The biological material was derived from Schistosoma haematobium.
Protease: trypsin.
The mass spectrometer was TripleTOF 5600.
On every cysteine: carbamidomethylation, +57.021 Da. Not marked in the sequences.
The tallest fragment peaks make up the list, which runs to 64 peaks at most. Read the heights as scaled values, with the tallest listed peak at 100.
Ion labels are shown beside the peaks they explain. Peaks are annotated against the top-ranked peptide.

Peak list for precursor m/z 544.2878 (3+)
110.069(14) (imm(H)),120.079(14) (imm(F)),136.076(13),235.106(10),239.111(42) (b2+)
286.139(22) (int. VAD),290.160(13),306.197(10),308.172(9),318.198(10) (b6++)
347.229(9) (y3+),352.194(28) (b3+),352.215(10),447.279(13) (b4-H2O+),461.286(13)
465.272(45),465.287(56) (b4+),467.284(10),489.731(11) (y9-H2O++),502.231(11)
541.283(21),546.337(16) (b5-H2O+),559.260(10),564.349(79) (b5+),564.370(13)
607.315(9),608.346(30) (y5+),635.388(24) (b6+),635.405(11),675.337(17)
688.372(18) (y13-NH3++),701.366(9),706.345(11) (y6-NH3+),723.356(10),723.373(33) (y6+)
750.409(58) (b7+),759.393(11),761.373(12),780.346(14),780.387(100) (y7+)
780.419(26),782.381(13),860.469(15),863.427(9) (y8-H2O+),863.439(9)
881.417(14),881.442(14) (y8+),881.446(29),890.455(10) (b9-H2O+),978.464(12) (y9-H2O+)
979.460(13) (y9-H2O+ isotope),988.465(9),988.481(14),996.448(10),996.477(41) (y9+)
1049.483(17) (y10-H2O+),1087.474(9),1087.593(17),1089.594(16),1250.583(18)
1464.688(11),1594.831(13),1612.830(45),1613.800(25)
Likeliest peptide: HTIIVADTGDFNSIK [99%]
PTMs: none; Chemical formula: C72H115N19O24; Calculated mass: 1629.8362 Da; Precursor error: +3.3 ppm; Observed mass: 1629.842 Da; Stretches of unproven order: H1-T2, F11-N12, S13-K15